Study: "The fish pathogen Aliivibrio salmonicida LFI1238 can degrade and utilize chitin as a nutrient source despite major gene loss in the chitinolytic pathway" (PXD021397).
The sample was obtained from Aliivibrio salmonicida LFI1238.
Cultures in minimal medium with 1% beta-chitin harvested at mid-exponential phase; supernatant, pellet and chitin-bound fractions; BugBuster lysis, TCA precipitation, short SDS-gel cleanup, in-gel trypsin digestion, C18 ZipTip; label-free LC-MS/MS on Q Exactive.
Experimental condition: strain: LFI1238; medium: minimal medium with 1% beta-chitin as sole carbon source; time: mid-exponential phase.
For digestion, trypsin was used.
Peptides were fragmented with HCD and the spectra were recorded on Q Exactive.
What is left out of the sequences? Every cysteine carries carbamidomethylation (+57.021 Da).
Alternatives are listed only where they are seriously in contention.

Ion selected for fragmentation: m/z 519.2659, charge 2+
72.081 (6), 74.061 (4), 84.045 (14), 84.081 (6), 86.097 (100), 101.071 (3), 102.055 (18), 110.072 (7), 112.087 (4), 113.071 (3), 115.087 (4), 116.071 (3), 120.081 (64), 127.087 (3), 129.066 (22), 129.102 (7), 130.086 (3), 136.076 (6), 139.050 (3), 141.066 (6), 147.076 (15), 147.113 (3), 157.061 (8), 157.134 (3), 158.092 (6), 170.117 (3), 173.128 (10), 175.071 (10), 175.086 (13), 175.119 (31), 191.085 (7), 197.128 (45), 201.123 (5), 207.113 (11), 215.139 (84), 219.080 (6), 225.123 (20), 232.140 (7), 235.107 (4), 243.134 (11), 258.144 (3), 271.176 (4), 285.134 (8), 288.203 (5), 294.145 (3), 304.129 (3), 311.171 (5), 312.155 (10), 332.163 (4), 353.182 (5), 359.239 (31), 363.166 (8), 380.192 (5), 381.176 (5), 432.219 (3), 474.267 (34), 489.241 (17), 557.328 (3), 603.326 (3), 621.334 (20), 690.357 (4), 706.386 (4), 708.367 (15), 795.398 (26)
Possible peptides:
  ELSSFDALR	99%
PTMs: none
Calculated monoisotopic mass: 1036.5189 Da
Error: -1.6 ppm
Backbone bonds with an ion: 7 of 8
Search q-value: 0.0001
From protein: Anthranilate synthase component 1 (trpE, B6EJA7)
Organism: Aliivibrio salmonicida
Residues whose order the peaks leave open: E1-L2
Fragment assignments: imm. L/I at 86.10 | a2 at 215.14 | imm. F at 120.08 | y4 at 474.27 | y3 at 359.24 | y1 at 175.12 | y7 at 795.40 | b2-H2O at 225.12 | y5 at 621.33 | a1 at 102.06 | y6 at 708.37 | internal SS-CO at 147.08 | imm. E-H2O at 84.05 | internal SF-CO at 207.11 | b2 at 243.13 | internal SS at 175.07 | b3-H2O at 312.16 | internal LS-CO at 173.13 | internal SS-H2O at 157.06 | y1-NH3 at 158.09 | y2 at 288.20 | internal LS at 201.12 | y5++ at 311.17 | internal SF at 235.11 | y6-H2O at 690.36 | imm. R-NH3 at 112.09 | y2-NH3 at 271.18 | y5-H2O at 603.33